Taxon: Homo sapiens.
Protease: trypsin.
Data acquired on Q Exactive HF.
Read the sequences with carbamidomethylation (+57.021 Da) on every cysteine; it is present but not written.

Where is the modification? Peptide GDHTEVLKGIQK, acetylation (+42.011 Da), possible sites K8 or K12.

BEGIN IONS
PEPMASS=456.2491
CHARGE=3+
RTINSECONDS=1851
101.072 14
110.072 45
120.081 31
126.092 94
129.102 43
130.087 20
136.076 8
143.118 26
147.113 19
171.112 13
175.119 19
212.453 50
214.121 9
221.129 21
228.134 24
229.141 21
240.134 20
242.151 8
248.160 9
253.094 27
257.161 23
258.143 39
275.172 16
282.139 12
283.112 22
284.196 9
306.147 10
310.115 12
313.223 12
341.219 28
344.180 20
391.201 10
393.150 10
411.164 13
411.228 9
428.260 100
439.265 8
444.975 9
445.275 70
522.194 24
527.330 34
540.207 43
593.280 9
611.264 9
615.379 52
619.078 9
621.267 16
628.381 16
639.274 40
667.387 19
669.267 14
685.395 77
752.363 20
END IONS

When tested against y(1) at 147.113, y(2) at 275.172 and y(4) at 445.275, the placement at K8 holds and the placement at K12 does not. Assigned site K8: GDHTEVLK(+42.01)GIQK.

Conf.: 99%
Peak assignments:
- Imm-Q, 101.07
- Imm-H, 110.07
- Imm-K(ac)-NH3, 126.09
- y(1)-H2O, 129.10
- y(1)-NH3, 130.09
- Imm-K(ac), 143.12
- y(1), 147.11
- y(2)-H2O, 257.16
- y(2)-NH3, 258.14
- y(2), 275.17
- b(3), 310.12
- int(LK(+42.01)G), 341.22
- b(4)-H2O, 393.15
- b(4), 411.16
- y(4), 445.28
- b(5)-H2O, 522.19
- b(5), 540.21
- y(5), 615.38
- b(6)-H2O, 621.27
- b(6), 639.27
- b(7), 752.36